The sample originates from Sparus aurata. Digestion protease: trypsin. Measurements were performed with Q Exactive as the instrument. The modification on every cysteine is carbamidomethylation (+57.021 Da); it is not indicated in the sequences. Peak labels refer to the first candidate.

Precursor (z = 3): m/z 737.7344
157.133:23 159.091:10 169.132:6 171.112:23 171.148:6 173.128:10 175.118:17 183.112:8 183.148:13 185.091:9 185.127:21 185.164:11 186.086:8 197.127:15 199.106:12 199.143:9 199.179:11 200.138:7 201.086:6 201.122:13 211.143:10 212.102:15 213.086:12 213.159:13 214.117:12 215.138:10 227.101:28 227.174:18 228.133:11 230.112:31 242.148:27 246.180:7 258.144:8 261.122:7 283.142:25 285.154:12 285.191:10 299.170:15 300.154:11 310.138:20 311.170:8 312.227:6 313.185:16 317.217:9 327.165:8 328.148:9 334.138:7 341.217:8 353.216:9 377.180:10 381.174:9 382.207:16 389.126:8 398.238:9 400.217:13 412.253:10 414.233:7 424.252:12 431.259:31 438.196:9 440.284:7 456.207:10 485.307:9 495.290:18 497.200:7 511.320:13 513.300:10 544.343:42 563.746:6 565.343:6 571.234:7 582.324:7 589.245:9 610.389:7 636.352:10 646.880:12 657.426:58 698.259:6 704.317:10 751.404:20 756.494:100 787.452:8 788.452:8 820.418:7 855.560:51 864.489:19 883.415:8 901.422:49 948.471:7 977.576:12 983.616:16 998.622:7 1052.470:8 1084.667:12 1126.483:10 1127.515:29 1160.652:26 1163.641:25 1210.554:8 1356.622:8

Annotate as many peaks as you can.
246.180 [y2 +VK]; 317.217 [y3 +A]; 431.259 [y4 +N]; 544.343 [y5 +I]; 657.426 [y6 +L]; 756.494 [y7 +V]; 855.560 [y8 +V]; 983.616 [y9 +Q]; 1084.667 [y10 +T]; 171.112 [b2 +LG]; 242.148 [b3 +A]; 313.185 [b4 +A]; 400.217 [b5 +S]; 513.300 [b6 +L]; 901.422 [b10]; 1127.515 [b12 +PE]; 1356.622 [b14 +TQ]; 414.233 [y4-NH3]; 646.880 [y12-H2O(2+)]; 382.207 [b5-H2O]; 495.290 [b6-H2O]; 883.415 [b10-H2O]; 1210.554 [b13-H2O]; 285.191 [a4]; 485.307 [a6]; 212.102 [internal AAS-H2O]; 230.112 [internal AAS]; 258.144 [internal SLG]; 285.154 [internal NAV]; 299.170 [internal INA]; 310.138 [internal PET-H2O]; 312.227 [internal VVL]; 328.148 [internal PET]; 341.217 [internal LIN]; 389.126 [internal GSED]; 398.238 [internal INAV]; 412.253 [internal LINA]; 440.284 [internal QVVL]; 456.207 [internal PETQ]

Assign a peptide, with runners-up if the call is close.
#1 LGAASLGSEDPETQVVLINAVK - 99%

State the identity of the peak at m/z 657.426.
Identity of m/z 657.426: y6 - the last 6 residues (LINAVK), charge 1+.